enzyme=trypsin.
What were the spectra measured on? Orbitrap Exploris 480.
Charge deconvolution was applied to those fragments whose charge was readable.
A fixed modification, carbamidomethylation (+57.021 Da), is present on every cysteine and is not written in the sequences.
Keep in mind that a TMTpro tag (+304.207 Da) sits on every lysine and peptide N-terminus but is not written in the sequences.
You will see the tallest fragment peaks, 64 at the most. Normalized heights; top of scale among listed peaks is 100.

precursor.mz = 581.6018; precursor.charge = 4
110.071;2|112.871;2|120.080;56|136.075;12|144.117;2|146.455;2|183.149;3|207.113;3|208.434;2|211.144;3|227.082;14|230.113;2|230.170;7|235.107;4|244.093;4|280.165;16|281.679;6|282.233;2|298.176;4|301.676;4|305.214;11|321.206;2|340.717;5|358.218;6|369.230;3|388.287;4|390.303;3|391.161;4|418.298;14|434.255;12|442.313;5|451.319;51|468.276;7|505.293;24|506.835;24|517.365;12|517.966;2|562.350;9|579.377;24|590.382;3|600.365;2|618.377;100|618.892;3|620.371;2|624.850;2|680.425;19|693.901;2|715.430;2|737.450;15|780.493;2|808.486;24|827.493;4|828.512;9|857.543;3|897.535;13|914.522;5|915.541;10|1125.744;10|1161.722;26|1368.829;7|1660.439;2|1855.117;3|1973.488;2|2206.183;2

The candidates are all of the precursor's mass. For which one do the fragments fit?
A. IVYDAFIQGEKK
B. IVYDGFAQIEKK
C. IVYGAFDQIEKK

Final answer: C, IVYGAFDQIEKK. Ion types: b and y; matched: 6 for A, 7 for B and 10 for C.

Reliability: 0.99
Peak annotations:
m/z 451.319: y1
m/z 442.313: y2²⁺
m/z 506.835: y3²⁺
m/z 1125.744: y4
m/z 1368.829: y6
m/z 418.298: b1
m/z 517.365: b2
m/z 680.425: b3
m/z 737.450: b4
m/z 808.486: b5
m/z 618.892: y5-NH3²⁺
m/z 390.303: a1
m/z 780.493: a5
m/z 391.161: FDQ internal
m/z 120.080: imm. F
m/z 136.075: imm. Y
m/z 305.214: intact tag